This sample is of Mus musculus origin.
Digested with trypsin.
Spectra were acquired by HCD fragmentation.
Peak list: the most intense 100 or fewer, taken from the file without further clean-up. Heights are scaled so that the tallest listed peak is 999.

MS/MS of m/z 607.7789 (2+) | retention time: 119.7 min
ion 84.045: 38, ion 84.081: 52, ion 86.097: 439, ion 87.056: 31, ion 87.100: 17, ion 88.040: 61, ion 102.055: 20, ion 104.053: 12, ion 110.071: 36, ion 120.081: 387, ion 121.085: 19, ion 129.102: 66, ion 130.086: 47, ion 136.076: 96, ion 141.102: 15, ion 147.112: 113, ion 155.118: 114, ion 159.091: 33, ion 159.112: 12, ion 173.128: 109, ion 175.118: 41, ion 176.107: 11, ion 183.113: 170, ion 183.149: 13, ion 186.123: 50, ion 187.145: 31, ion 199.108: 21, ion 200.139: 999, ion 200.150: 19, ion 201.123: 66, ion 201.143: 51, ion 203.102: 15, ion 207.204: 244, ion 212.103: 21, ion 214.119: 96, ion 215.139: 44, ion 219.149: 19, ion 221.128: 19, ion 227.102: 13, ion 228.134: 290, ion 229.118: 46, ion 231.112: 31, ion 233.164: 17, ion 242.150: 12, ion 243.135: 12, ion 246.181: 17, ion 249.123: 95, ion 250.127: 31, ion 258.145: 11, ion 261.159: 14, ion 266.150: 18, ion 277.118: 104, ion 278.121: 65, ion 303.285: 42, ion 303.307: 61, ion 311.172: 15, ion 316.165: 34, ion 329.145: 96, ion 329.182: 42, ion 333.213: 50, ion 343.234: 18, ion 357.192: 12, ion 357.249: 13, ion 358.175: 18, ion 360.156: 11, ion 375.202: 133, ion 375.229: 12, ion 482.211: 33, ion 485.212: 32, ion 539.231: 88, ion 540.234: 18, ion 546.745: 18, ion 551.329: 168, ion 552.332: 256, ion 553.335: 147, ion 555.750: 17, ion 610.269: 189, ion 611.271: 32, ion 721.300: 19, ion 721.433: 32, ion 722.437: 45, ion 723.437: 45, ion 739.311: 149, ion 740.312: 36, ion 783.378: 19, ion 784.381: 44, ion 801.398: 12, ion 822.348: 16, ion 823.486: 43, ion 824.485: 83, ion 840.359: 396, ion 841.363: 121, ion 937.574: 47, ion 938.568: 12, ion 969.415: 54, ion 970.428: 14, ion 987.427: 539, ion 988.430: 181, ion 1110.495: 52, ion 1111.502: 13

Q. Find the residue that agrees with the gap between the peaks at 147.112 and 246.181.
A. A gap of 99.069 fits valine (V), residue mass 99.068.

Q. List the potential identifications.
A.
  NLFTEAGC[Methylthio]SVK	secure

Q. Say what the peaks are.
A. 84.045 E-H2O immonium | 84.081 K-NH3 immonium | 86.097 L/I immonium | 87.056 a1 | 87.100 L/I immonium isotope | 102.055 E immonium | 120.081 F immonium | 121.085 F immonium isotope | 129.102 y1-H2O | 130.086 y1-NH3 | 147.112 y1 | 200.139 a2 | 201.143 a2 isotope | 221.128 internal-FT-CO | 228.134 b2 | 231.112 internal-FT-H2O | 233.164 internal-LF-CO | 246.181 y2 | 249.123 internal-FT | 250.127 internal-FT isotope | 261.159 internal-LF | 333.213 y3 | 357.192 b3-H2O | 358.175 b3-NH3 | 375.202 b3 | 482.211 y4 | 485.212 y9-H2O^2 | 539.231 y5 | 540.234 y5 isotope | 610.269 y6 | 611.271 y6 isotope | 721.300 y7-H2O | 739.311 y7 | 740.312 y7 isotope | 822.348 y8-H2O | 840.359 y8 | 841.363 y8 isotope | 969.415 y9-H2O | 987.427 y9 | 988.430 y9 isotope

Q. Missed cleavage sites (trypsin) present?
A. There are none.

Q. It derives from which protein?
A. Polypyrimidine tract-binding protein 3 (Ptbp3, Q8BHD7), residues 464 to 474.